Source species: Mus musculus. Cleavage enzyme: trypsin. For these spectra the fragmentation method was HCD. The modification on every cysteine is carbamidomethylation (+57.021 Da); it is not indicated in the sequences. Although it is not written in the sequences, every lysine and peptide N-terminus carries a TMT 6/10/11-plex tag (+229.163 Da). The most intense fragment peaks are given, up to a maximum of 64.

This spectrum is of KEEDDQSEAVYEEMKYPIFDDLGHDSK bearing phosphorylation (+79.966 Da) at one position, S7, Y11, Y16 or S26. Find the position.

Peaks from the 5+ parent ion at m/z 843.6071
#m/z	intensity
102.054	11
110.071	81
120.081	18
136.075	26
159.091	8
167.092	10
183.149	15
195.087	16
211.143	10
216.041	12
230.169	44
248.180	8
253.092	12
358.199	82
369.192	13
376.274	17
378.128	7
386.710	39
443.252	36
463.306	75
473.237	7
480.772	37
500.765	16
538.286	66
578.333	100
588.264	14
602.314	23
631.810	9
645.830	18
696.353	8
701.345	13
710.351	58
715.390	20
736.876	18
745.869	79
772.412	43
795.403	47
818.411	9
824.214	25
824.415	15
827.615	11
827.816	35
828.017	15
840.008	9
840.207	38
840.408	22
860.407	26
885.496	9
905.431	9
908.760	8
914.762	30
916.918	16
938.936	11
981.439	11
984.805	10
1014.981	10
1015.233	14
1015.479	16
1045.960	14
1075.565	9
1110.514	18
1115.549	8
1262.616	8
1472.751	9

The modified site is Y11, giving KEEDDQSEAVY(+79.97)EEMKYPIFDDLGHDSK. With the modification on Y11 there is a fit to b8++ at 710.351, b9++ at 745.869 and b10++ at 795.403; with it on S7 there is not. For b15+++ at 860.407, b11++ at 916.918 and b13++ at 1045.960, Y11 gives a match and placement on Y16 gives none. Evidence: y4++ at 358.199, y2 at 463.306 and y3 at 578.333. Fits Y11. Does not fit S26.

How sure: 99%
Matched peaks: y3 (578.333); y4++ (358.199); imm. H (110.071); b9++ (745.869); y2 (463.306); b5++ (538.286); b8++ (710.351); b10++ (795.403); intact tag (230.169); y5 (772.412); y5++ (386.710); parent-NH3^5 (840.207); b4++ (480.772); y6++ (443.252); b16+++ (914.762); b15+++ (860.407); imm. Y (136.075); b6++ (602.314); parent-NH3^5 isotope (840.408); y4 (715.390); imm. F (120.081); b7++ (645.830); b21+++ (1110.514); y11++ (736.876); y1 (376.274); int GH (195.087); b11++ (916.918); y7++ (500.765); int PI-CO (183.149); int PIFDD (588.264); b13++ (1045.960); b8-H2O++ (701.345); imm. Y(ph) (216.041); int HD (253.092); imm. E (102.054); b12++ (981.439); int GH-CO (167.092); int PI (211.143); b18+++ (984.805); y11 (1472.751); y12++ (818.411); y9++ (631.810); b5 (1075.565); parent-H2O^5 (840.008); y6 (885.496); y8 (1115.549); y9 (1262.616); int FDD (378.128); int PIFD (473.237)